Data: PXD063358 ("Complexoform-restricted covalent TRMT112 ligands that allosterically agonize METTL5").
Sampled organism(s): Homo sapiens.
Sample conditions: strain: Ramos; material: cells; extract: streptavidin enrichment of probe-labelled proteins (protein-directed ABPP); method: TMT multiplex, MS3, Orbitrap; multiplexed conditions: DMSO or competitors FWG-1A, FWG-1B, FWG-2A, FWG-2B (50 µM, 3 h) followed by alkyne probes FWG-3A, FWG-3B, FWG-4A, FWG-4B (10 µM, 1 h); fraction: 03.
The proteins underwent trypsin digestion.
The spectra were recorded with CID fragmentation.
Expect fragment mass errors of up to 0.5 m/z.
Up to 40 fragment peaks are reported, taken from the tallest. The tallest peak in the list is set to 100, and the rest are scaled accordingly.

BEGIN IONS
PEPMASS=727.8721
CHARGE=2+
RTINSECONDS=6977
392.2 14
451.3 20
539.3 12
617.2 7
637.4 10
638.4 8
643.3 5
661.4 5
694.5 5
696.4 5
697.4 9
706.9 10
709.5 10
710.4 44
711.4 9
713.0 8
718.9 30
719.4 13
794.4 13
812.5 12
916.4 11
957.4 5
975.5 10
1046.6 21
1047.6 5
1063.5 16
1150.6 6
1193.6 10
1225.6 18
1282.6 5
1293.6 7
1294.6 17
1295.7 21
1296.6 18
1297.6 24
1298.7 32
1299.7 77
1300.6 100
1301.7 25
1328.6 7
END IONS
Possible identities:
  (tmtpro)-SFWSYAFSR	0.99
Modifications: a TMTpro tag on the N-terminus | Elemental formula: C64[13C]7H96N14[15N]2O17 | Mass error: -1.3 ppm | Cleavages seen: 6 of 8 | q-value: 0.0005 | Order taken from the database: W3-S4, S8-R9
Fragment assignments: [(643.3, "y5"), (916.4, "y7 +WS"), (1063.5, "y8 +F"), (392.2, "b1 +(tmtpro)-S"), (539.3, "b2 +F"), (812.5, "b4 +WS"), (975.5, "b5 +Y"), (1046.6, "b6 +A"), (1193.6, "b7 +F"), (794.4, "b4-18"), (957.4, "b5-18"), (697.4, "a3"), (718.9, "precursor-18^2"), (1047.6, "b6 iso1")]